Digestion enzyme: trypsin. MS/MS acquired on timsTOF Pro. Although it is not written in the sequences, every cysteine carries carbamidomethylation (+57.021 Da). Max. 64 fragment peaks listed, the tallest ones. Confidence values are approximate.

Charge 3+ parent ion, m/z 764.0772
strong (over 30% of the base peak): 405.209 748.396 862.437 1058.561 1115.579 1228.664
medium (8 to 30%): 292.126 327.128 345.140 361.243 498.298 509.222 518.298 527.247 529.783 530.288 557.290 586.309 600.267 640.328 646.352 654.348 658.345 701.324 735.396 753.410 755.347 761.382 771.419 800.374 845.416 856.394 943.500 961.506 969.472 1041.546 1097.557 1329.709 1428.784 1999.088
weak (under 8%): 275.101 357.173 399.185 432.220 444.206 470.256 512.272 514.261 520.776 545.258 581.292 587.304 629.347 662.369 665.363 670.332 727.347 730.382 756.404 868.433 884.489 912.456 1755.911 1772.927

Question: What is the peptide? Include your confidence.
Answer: YQLLQDTVTLGPVNSYHTLK
Match probability: 99%

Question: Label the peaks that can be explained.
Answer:
| m/z | ion |
|---|---|
| 361.243 | y3 +TLK |
| 498.298 | y4 +H |
| 748.396 | y6 +SY |
| 1058.561 | y9 +PVN |
| 529.783 | y9++ |
| 1115.579 | y10 +G |
| 1228.664 | y11 +L |
| 665.363 | y12++ +T |
| 1772.927 | y16 |
| 943.500 | y17++ +L |
| 1999.088 | y18 +L |
| 292.126 | b2 +YQ |
| 405.209 | b3 +L |
| 518.298 | b4 +L |
| 646.352 | b5 +Q |
| 761.382 | b6 +D |
| 862.437 | b7 +T |
| 961.506 | b8 +V |
| 1329.709 | b12 |
| 1428.784 | b13 +V |
| 730.382 | y6-H2O |
| 1041.546 | y9-NH3 |
| 520.776 | y9-H2O++ |
| 1097.557 | y10-H2O |
| 756.404 | y14-H2O++ |
| 1755.911 | y16-NH3 |
| 275.101 | b2-NH3 |
| 845.416 | b7-NH3 |
| 327.128 | int. QDT-H2O |
| 345.140 | int. QDT |
| 444.206 | int. QDTV |
| 470.256 | int. LLQD |
| 530.288 | y9++ iso1 |

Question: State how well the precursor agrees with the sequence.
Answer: With a calculated m/z of 764.0741, the error comes to +4.0 ppm.

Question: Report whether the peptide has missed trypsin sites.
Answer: It has none.

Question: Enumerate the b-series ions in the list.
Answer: b2, b3, b4, b5, b6, b7, b8, b12 and b13.

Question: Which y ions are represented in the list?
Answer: y3, y4, y6, y9, y10, y11, y12, y16, y17 and y18.